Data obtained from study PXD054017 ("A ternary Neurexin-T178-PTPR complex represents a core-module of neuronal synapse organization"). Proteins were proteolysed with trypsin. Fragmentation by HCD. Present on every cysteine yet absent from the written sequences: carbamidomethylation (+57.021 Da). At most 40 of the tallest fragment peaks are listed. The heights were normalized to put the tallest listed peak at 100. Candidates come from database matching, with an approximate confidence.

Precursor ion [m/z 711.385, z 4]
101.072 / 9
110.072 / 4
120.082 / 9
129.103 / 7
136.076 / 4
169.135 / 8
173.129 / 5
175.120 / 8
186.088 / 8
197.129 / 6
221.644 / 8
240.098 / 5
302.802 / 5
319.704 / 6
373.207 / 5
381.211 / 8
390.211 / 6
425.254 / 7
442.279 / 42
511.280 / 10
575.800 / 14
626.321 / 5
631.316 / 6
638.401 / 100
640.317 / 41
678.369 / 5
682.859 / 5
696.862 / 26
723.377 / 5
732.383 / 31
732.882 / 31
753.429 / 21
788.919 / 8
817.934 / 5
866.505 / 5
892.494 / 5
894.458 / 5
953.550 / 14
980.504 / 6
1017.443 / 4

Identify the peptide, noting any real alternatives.
LREHAATLEEELALGQQSLDPVPGLR
Est. probability: 0.99
Other candidates: none

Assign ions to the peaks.
175.120 = y1; 442.279 = y4; 221.644 = y4^2; 638.401 = y6; 319.704 = y6^2; 753.429 = y7; 866.505 = y8; 953.550 = y9; 678.369 = b6; 390.211 = b7^2; 892.494 = b8; 511.280 = b9^2; 575.800 = b10^2; 640.317 = b11^2; 696.862 = b12^2; 732.383 = b13^2; 788.919 = b14^2; 425.254 = y4-NH3; 381.211 = b7-H2O^2; 631.316 = b11-H2O^2; 723.377 = b13-H2O^2; 980.504 = b18-NH3^2; 169.135 = PV-CO internal; 186.088 = GQ internal; 197.129 = PV internal; 101.072 = imm Q; 110.072 = imm H; 732.882 = b13^2 isotope

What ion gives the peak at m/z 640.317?
Ion: b11^2. m/z: 640.317. Corresponds to the first 11 residues (LREHAATLEEE), charge 2+.

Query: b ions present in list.
b6, b7, b8, b9, b10, b11, b12, b13 and b14.

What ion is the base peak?
m/z 638.401 represents y6, namely the last 6 residues (PVPGLR), charge 1+.

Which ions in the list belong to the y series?
y1, y4, y6, y7, y8 and y9.